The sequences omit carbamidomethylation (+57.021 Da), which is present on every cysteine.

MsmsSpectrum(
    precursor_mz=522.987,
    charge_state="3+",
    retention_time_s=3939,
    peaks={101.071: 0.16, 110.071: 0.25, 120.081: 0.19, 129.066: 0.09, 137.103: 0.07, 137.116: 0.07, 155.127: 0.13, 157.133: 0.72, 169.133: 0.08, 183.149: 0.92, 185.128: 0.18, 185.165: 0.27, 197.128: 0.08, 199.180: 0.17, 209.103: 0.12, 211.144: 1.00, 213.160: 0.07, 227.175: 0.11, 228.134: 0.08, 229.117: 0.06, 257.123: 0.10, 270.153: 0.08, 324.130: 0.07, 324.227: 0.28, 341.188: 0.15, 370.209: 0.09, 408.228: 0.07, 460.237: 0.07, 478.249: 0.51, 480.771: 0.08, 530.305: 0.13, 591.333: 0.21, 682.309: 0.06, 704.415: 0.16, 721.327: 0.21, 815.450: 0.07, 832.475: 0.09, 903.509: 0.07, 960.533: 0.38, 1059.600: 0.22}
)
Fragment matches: 155.127: y1 | 270.153: y2 | 341.188: y3 | 478.249: y4 | 591.333: y5 | 704.415: y6 | 832.475: y7 | 903.509: y8 | 960.533: y9 | 480.771: y9^2+ | 1059.600: y10 | 530.305: y10^2+ | 185.128: b2 | 137.116: y1-H2O | 460.237: y4-H2O | 815.450: y7-NH3 | 408.228: y7-NH3^2+ | 157.133: a2 | 129.066: internal GA | 183.149: internal LP-CO | 185.165: internal IV-CO | 199.180: internal LI-CO | 209.103: internal HA | 211.144: internal LP | 213.160: internal IV | 227.175: internal LI | 228.134: internal VGA | 257.123: internal GAQ | 324.130: internal HAD | 324.227: internal LPL | 370.209: internal GAQL | 101.071: imm Q | 110.071: imm H
Best candidate: ALPLIVGAQLIHADK[+8.0142], high
Chemical formula: C66[13C]6H123N17[15N]2O19
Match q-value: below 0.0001
Protein: Heterochromatin protein 1-binding protein 3 (HP1BP3, Q5SSJ5)
Location: 15-29
Protein's organism: Homo sapiens
Neutral mass: 1565.939 Da

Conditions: The biological material was derived from Homo sapiens. Experimental condition: strain: HEK293T; material: nuclear extract pull-down; extract: mononucleosome pull-down, in-gel digest; bait: H2AK119ub1 mononucleosome and unmodified H2A mononucleosome mixed. Digested with trypsin. How were the spectra acquired? On Q Exactive, using HCD.